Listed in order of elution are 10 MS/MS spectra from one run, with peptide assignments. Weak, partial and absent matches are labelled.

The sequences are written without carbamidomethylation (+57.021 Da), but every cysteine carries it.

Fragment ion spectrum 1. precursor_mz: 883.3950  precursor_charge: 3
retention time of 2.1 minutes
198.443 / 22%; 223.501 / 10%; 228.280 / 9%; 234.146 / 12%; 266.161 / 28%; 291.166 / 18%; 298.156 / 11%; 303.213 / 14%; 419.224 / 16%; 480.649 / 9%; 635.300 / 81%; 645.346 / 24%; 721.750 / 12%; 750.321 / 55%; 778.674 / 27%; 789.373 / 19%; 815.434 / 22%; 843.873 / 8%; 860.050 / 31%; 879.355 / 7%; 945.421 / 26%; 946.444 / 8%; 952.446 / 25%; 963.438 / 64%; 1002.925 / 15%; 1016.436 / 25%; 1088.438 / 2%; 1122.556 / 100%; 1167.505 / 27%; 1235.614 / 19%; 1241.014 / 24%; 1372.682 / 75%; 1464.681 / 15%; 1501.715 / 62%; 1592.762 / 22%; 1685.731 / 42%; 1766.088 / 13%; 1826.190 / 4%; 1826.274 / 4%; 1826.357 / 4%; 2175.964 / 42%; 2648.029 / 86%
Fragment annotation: y2 = 234.15, y3 = 291.17, y4 = 419.22, y6 = 635.30, y7 = 750.32, y8 = 879.36, y9 = 1016.44, y15 = 1685.73, b9 = 963.44, b3-H2O = 298.16, b9-H2O = 945.42
Peptide: APFSAHQSHPTSQQQHEN[+0.9840]SEQGSK
Estimated probability: 0.90
Mods: deamidation on N18
Precursor neutral mass: 2647.163 Da

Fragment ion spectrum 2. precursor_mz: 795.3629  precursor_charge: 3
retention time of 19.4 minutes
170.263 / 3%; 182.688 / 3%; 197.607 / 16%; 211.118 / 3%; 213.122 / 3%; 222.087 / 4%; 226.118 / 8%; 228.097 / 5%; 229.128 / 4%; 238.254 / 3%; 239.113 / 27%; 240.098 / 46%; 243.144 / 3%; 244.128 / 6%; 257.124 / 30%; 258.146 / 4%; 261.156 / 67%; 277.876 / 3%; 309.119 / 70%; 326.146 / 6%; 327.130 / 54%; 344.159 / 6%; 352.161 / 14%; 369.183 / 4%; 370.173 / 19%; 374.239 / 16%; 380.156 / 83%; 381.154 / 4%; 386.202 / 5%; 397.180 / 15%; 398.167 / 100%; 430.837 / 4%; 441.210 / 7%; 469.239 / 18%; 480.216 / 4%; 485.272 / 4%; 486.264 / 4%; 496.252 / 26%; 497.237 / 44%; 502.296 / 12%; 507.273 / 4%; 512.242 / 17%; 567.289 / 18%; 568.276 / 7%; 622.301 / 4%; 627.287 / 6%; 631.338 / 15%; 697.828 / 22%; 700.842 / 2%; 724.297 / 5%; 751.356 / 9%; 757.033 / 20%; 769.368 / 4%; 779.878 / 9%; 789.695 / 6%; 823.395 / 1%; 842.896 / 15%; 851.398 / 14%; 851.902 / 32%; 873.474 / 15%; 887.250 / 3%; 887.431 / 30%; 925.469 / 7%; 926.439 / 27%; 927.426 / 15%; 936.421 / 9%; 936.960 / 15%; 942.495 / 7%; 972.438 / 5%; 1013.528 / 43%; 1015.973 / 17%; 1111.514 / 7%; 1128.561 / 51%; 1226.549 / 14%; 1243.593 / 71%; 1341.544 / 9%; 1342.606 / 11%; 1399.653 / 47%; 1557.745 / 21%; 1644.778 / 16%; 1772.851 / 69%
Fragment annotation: y2 = 261.16, y3 = 374.24, y4 = 502.30, y5 = 631.34, y7 = 873.47, y9 = 1111.51, y10 = 1226.55, y11 = 1341.54, b2 = 257.12, b3 = 344.16, b10 = 887.43, y2-NH3 = 244.13, y4-NH3 = 485.27, y4-NH3^2 = 243.14, y8-H3PO4 = 942.50, y9-H3PO4 = 1013.53, y9-H3PO4^2 = 507.27, y10-H3PO4 = 1128.56, y11-H3PO4 = 1243.59, y11-H3PO4^2 = 622.30, y13-H3PO4 = 1399.65, y15-H3PO4 = 1557.75, y16-H3PO4 = 1644.78, y17-H3PO4^2 = 851.40, y18-H3PO4 = 1772.85, b2-H2O = 239.11, b2-NH3 = 240.10, b3-H2O = 326.15, b3-NH3 = 327.13, b4-H2O = 397.18, b4-NH3 = 398.17, b5-H2O = 496.25, b5-NH3 = 497.24, b6-H2O = 567.29, b6-NH3 = 568.28, b11-H2O = 926.44, b11-NH3 = 927.43, a2 = 229.13, precursor-NH3^3 = 789.70, internal-KE = 258.15, internal-KEQ = 386.20
Peptide: QQSAVAGSGTGVDDAS[+79.9663]NKEQINK
Estimated probability: 0.98
Mods: phosphorylation on S16
Precursor neutral mass: 2383.067 Da

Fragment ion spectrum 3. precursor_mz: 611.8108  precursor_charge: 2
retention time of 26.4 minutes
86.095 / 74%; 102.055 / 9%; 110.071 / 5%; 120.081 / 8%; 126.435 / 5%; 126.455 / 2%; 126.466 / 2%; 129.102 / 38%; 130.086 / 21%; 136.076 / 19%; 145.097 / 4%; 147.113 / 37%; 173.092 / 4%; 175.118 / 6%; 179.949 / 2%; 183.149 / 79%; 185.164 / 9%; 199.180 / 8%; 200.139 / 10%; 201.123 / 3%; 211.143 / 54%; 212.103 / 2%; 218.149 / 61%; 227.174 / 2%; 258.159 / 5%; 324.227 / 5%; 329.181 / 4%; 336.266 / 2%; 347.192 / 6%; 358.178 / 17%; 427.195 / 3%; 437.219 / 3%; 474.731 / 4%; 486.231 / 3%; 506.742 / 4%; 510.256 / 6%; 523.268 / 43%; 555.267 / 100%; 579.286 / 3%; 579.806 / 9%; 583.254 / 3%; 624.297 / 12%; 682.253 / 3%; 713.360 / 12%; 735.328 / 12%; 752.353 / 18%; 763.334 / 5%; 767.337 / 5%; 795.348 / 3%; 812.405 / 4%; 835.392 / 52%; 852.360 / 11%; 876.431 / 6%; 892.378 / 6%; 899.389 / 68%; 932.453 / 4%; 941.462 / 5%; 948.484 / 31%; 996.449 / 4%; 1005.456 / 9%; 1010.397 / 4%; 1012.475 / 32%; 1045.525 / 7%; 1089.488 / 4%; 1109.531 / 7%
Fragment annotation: y1 = 147.11, y2 = 218.15, y3 = 347.19, y4 = 510.26, y5 = 624.30, y6 = 752.35, y7 = 899.39, y8 = 1012.48, y8^2 = 506.74, y9 = 1109.53, y9^2 = 555.27, b2 = 211.14, b3 = 324.23, b6 = 713.36, b7 = 876.43, y1-H2O = 129.10, y1-NH3 = 130.09, y2-H2O = 200.14, y2-NH3 = 201.12, y3-H2O = 329.18, y6-NH3 = 735.33, y7-CH4SO = 835.39, y9-CH4SO = 1045.53, y9-CH4SO^2 = 523.27, a2 = 183.15, precursor-CH4SO^2 = 579.81, internal-PIM[+15.9949] = 358.18, immonium L/I = 86.10, immonium E = 102.06, immonium Y = 136.08
Peptide: LPIM[+15.9949]QNYEAK
Estimated probability: 0.99
Mods: oxidation on M4
Precursor neutral mass: 1221.607 Da

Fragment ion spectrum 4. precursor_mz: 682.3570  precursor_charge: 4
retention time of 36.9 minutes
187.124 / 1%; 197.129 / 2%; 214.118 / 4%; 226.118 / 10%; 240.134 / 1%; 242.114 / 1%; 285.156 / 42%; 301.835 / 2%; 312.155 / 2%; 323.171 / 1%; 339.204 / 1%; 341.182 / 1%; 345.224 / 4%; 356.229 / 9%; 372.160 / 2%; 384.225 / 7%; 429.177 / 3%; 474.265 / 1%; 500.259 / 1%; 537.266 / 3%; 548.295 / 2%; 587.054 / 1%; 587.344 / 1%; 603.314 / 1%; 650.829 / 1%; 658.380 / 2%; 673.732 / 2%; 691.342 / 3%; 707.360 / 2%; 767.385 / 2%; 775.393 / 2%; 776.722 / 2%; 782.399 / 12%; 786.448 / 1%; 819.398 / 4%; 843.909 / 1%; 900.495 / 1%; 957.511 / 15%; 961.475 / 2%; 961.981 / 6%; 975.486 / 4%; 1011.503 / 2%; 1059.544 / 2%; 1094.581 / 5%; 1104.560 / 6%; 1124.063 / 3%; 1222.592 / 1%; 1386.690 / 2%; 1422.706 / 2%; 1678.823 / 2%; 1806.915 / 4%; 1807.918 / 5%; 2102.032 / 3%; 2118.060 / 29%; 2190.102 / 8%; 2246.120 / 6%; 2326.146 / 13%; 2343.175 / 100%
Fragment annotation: y3 = 345.22, y4 = 474.27, y5 = 587.34, y6 = 658.38, y7 = 786.45, y8 = 900.50, y9 = 957.51, y10 = 1094.58, y14^2 = 775.39, y15 = 1678.82, y16 = 1806.92, y17^2 = 961.48, y19 = 2118.06, y19^2 = 1059.54, y21 = 2246.12, y22 = 2343.18, b3 = 285.16, b4 = 384.23, y22-NH3 = 2326.15, b19-H2O^2 = 961.98, a4 = 356.23, internal-VP = 197.13, internal-VN = 214.12, internal-PGA = 226.12, internal-PVN[+0.9840] = 312.16, internal-PGAP = 323.17, internal-PGAPVN[+0.9840] = 537.27, y16 iso1 = 1807.92
Peptide: AVNVPGAPVN[+0.9840]KEQAQQHGNQALEGLR
Estimated probability: 0.95
Mods: deamidation on N10
Precursor neutral mass: 2725.399 Da

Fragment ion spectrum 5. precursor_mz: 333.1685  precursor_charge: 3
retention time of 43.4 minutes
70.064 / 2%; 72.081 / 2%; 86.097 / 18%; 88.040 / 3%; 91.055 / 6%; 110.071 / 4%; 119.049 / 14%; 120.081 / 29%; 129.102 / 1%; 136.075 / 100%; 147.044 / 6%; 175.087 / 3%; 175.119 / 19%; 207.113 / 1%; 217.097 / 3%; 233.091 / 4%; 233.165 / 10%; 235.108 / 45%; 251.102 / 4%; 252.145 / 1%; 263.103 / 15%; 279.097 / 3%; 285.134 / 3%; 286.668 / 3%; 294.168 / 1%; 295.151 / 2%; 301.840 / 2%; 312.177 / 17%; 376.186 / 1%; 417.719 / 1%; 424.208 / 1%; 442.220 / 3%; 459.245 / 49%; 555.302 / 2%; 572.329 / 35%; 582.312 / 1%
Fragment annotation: y1 = 175.12, y2 = 312.18, y3 = 459.25, y4 = 572.33, y4^2 = 286.67, y6^2 = 417.72, b2 = 279.10, y2-H2O = 294.17, y2-NH3 = 295.15, y3-NH3 = 442.22, y4-NH3 = 555.30, a2 = 251.10, internal-DF-CO = 235.11, internal-DF = 263.10, internal-FH = 285.13, internal-DFL = 376.19, immonium L/I = 86.10, immonium D = 88.04, immonium H = 110.07, immonium F = 120.08, immonium Y = 136.08
Peptide: YDFLFHR
Estimated probability: 0.99
Mods: none
Precursor neutral mass: 996.484 Da

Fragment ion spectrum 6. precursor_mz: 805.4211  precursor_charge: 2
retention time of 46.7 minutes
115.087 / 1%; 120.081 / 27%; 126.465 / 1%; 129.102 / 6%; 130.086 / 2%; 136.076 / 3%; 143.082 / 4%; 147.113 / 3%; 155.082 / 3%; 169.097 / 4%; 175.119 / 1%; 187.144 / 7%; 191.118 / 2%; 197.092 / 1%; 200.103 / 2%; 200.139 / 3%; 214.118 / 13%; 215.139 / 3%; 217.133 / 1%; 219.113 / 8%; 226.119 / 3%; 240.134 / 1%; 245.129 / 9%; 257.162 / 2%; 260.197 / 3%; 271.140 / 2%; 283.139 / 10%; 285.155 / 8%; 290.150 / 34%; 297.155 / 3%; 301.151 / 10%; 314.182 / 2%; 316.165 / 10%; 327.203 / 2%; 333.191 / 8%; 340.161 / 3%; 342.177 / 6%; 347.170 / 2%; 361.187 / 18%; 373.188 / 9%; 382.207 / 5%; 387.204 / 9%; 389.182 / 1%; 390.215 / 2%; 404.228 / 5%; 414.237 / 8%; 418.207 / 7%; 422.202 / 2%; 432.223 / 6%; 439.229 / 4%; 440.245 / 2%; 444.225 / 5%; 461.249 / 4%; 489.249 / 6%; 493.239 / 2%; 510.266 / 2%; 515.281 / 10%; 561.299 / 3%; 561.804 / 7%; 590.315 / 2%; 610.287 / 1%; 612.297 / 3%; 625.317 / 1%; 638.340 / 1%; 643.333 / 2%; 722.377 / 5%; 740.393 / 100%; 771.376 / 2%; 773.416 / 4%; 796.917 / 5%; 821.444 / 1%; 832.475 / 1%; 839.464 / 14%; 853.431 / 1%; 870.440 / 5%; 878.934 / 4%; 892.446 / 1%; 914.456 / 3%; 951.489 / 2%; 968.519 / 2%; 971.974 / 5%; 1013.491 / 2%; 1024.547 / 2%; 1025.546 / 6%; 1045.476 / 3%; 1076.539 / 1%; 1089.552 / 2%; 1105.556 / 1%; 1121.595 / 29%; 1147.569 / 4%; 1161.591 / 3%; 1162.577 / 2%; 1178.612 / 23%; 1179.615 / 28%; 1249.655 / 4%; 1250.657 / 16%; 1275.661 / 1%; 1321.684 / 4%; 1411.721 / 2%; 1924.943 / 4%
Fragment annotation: y1 = 147.11, y3 = 301.15, y4 = 414.24, y5 = 515.28, y6 = 643.33, y7 = 740.39, y8 = 839.46, y10 = 1024.55, y11 = 1121.60, y11^2 = 561.30, y12 = 1178.61, y13 = 1249.66, b2 = 143.08, b3 = 290.15, b4 = 361.19, b5 = 432.22, b6 = 489.25, b9 = 771.38, b10 = 870.44, y1-H2O = 129.10, y1-NH3 = 130.09, y3-H2O = 283.14, y7-H2O = 722.38, y8-H2O = 821.44, y12-NH3 = 1161.59, b8-H2O = 625.32, a2 = 115.09, a4 = 333.19, a5 = 404.23, a6 = 461.25, internal-GP = 155.08, internal-TL-CO = 187.14, internal-AF-CO = 191.12, internal-AAG = 200.10, internal-TL = 215.14, internal-AF = 219.11, internal-PQ = 226.12, internal-GQV = 285.16, internal-AAGP = 297.16, internal-GPGQ = 340.16, internal-FAAG = 347.17, internal-PGQV = 382.21, immonium F = 120.08, y12 iso1 = 1179.62
Peptide: AAFAAGPGQVPQTLD[-18.0106]GK
Estimated probability: 0.85
Mods: dehydration on D15
Precursor neutral mass: 1608.828 Da

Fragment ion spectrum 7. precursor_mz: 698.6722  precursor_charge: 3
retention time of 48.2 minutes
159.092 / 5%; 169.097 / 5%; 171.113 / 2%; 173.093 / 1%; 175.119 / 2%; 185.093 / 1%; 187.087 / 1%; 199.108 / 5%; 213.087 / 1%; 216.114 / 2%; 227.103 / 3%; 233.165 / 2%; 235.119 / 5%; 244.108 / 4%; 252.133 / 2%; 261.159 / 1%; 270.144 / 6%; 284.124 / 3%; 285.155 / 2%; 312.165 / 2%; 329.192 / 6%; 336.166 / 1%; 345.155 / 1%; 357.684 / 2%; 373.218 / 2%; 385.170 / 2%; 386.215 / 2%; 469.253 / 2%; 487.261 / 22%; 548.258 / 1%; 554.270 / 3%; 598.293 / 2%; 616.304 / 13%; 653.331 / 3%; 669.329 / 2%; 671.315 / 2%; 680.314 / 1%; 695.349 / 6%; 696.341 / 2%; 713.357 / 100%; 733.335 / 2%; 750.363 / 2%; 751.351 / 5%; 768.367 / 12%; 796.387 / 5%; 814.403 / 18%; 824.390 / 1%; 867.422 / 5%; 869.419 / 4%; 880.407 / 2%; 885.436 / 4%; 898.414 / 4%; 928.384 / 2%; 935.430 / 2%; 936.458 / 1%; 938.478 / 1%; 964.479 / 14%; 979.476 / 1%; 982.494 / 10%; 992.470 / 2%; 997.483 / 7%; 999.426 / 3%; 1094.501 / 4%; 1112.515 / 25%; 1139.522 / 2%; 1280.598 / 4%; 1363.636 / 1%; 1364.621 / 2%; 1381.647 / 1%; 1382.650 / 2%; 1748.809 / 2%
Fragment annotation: y1 = 175.12, y3 = 329.19, y5 = 487.26, y6 = 616.30, y7 = 713.36, y8 = 814.40, y9 = 885.44, y10 = 982.49, b2 = 244.11, b3 = 345.16, b6 = 680.31, b7 = 751.35, b8 = 898.41, b9 = 997.48, b10 = 1112.52, b12 = 1280.60, b13 = 1381.65, y3-NH3 = 312.17, y5-H2O = 469.25, y6-H2O = 598.29, y7-H2O = 695.35, y8-H2O = 796.39, y10-H2O = 964.48, b7-H2O = 733.34, b8-H2O = 880.41, b9-H2O = 979.48, b10-H2O = 1094.50, b13-H2O = 1363.64, a2 = 216.11, internal-PA = 169.10, internal-TP-CO = 171.11, internal-TA = 173.09, internal-DP-CO = 185.09, internal-TP = 199.11, internal-DP = 213.09, internal-PE = 227.10, internal-PH = 235.12, internal-PAT-H2O = 252.13, internal-PAT = 270.14, internal-DPA = 284.12, internal-TPH = 336.17, internal-DPAT = 385.17, internal-PHTAF = 554.27, immonium W = 159.09
Peptide: GWTPHTAFVDPATPEGTPGR
Estimated probability: 0.99
Mods: none
Precursor neutral mass: 2092.995 Da

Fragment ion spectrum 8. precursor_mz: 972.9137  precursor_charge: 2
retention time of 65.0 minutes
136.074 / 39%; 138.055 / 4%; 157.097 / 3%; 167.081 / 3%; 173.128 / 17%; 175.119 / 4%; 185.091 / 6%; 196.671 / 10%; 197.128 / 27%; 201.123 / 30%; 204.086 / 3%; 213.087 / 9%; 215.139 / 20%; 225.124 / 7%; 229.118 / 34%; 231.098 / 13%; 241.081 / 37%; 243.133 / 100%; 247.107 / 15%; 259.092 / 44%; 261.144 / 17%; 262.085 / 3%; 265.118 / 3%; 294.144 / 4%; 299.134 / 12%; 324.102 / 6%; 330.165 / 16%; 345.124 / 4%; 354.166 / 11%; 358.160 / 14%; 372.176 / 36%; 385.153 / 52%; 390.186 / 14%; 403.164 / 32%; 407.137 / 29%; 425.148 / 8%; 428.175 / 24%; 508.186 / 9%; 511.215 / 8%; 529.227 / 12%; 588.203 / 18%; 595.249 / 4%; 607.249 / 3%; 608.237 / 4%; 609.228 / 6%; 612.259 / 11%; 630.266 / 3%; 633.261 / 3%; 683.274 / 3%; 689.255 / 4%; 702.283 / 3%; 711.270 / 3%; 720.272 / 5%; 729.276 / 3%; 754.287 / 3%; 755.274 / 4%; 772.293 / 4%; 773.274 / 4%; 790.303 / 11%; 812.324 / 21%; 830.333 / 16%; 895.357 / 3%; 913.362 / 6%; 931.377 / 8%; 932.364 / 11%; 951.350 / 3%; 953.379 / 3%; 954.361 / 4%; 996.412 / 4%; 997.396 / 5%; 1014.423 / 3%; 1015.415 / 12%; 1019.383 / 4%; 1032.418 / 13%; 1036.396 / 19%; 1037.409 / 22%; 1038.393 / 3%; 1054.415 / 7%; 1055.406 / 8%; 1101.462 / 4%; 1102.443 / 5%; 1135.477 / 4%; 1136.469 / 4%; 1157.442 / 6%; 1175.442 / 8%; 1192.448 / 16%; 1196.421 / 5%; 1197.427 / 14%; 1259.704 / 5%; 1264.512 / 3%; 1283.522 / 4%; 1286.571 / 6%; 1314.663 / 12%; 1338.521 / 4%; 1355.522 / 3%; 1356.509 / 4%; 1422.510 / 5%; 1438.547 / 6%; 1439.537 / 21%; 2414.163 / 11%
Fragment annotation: y2 = 261.14, y3 = 390.19, b2 = 243.13, b3 = 403.16, b7 = 830.33, b8 = 931.38, b9 = 1032.42, b10 = 1192.45, b11 = 1355.52, y3-H2O = 372.18, b2-H2O = 225.12, b3-H2O = 385.15, b6-H2O = 683.27, b7-H2O = 812.32, b8-H2O = 913.36, b9-H2O = 1014.42, b12-H2O = 1438.55, b12-NH3 = 1439.54, a2 = 215.14, internal-PSN = 299.13, internal-TVE = 330.17, internal-CPS = 345.12, internal-VEE = 358.16, internal-TCY-H2O = 407.14, internal-TCY = 425.15, internal-PSNE = 428.18, internal-PSNET = 529.23, immonium Y = 136.07
Peptide: EICPSNETTCYTVEEL
Estimated probability: 0.99
Mods: only the fixed ones
Precursor neutral mass: 1943.813 Da

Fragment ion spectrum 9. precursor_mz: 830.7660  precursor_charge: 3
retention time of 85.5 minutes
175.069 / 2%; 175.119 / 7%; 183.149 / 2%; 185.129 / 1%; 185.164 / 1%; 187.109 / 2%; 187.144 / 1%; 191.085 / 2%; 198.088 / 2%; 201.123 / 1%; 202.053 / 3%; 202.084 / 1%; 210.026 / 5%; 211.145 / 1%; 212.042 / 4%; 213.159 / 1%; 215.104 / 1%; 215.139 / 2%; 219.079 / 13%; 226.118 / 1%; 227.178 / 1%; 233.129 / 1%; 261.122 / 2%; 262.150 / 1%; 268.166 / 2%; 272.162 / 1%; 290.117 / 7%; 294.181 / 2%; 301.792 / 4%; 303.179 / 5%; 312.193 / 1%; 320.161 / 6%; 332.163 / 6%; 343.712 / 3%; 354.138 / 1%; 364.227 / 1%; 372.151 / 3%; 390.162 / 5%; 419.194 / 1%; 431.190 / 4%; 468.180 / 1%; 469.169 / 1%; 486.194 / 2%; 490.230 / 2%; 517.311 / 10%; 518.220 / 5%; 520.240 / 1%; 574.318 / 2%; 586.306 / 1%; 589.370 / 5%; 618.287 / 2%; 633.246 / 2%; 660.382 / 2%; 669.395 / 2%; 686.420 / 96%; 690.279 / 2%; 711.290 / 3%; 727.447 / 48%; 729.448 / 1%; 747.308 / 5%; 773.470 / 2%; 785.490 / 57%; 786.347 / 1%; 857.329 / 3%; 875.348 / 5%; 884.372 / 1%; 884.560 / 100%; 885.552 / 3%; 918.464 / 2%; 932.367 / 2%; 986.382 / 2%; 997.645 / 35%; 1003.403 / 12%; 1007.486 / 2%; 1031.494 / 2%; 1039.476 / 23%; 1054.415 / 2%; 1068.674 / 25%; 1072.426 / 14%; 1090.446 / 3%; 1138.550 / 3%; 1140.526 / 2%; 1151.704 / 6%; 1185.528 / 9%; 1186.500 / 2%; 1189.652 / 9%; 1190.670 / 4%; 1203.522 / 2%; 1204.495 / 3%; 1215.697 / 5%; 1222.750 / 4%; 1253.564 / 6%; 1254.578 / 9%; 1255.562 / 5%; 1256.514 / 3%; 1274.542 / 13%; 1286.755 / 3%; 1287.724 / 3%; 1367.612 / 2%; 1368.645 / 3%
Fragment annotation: y1 = 175.12, y2 = 262.15, y5 = 589.37, y6 = 686.42, y6^2 = 343.71, y7 = 785.49, y8 = 884.56, y9 = 997.65, y10 = 1068.67, y11 = 1215.70, y12 = 1286.76, b2 = 175.07, b4 = 390.16, b5 = 518.22, b6 = 633.25, b7 = 690.28, b9 = 875.35, b10 = 932.37, b11 = 1003.40, b12 = 1090.45, b13 = 1203.52, b14 = 1274.54, y6-NH3 = 669.40, y12-CH4SO = 1222.75, b4-H2O = 372.15, b9-H2O = 857.33, b11-NH3 = 986.38, b12-H2O = 1072.43, b13-H2O = 1185.53, b13-NH3 = 1186.50, internal-IA = 185.13, internal-LV-CO = 185.16, internal-TL-CO = 187.14, internal-AM[+15.9949]-CO = 191.09, internal-SI = 201.12, internal-LV = 213.16, internal-TL = 215.14, internal-AM[+15.9949] = 219.08, internal-ASI = 272.16, internal-AM[+15.9949]A = 290.12, internal-PTL-H2O = 294.18, internal-PTL = 312.19, internal-IAM[+15.9949] = 332.16, internal-SIAM[+15.9949] = 419.19, internal-SSQQ = 431.19
Peptide: SSSQQDGGQGASIAM[+15.9949]ALVVPTLLSR as its M+1 isotope
Estimated probability: 0.99
Mods: oxidation on M15
Precursor neutral mass: 2489.276 Da (M+1 peak)

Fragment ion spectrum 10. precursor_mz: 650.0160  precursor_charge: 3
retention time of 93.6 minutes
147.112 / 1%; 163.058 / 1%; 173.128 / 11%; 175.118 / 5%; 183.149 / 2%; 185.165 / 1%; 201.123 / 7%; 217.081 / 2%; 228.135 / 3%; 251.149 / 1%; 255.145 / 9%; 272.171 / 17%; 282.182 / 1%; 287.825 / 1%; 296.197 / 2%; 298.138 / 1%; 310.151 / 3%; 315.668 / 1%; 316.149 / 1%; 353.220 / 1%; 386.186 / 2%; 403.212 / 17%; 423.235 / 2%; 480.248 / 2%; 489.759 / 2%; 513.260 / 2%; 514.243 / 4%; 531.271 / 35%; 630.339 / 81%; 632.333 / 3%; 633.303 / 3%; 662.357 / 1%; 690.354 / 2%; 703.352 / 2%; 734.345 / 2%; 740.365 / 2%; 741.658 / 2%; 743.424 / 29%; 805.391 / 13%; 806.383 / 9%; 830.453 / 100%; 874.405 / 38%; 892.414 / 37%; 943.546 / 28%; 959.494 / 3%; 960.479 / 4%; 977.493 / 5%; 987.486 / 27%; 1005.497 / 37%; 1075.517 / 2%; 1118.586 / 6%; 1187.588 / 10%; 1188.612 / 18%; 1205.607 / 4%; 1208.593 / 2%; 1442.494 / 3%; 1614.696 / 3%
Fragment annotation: y1 = 175.12, y2 = 272.17, y3 = 403.21, y4 = 531.27, y5 = 630.34, y6 = 743.42, y7 = 830.45, y8 = 943.55, b3 = 310.15, b4 = 423.24, b7 = 690.35, b8 = 805.39, b9 = 892.41, b10 = 1005.50, b11 = 1118.59, b12 = 1205.61, y2-NH3 = 255.15, y3-NH3 = 386.19, y4-H2O = 513.26, y4-NH3 = 514.24, b9-H2O = 874.41, b10-H2O = 987.49, a7 = 662.36, internal-SL-CO = 173.13, internal-SL = 201.12, internal-VQ = 228.14, internal-HL = 251.15, internal-LDS-H2O = 298.14, internal-LDS = 316.15
Peptide: ATHLD[-18.0106]GLDSLLSIVQMPR
Estimated probability: 0.65
Not ruled out: ATHLDGLD[-18.0106]SLLSIVQMPR (0.20)
The peaks do not settle the modification site.
Precursor neutral mass: 1947.026 Da

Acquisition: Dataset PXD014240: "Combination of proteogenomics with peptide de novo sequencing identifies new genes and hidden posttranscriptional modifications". The sample is from Sordaria macrospora. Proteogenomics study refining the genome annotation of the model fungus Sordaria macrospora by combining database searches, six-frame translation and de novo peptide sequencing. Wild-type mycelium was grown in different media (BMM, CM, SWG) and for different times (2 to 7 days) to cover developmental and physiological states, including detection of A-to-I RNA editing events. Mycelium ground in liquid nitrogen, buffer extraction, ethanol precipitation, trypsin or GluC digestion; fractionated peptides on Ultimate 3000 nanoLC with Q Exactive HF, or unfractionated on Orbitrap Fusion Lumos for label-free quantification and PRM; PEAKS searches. Sample details: strain: R19027 (wild type); genotype: wild type; genome: PRJNA391581; material: mycelium; time: 7 days; medium: BMM liquid medium; method: trypsin digestion, pH 8. Proteolytic enzyme: trypsin.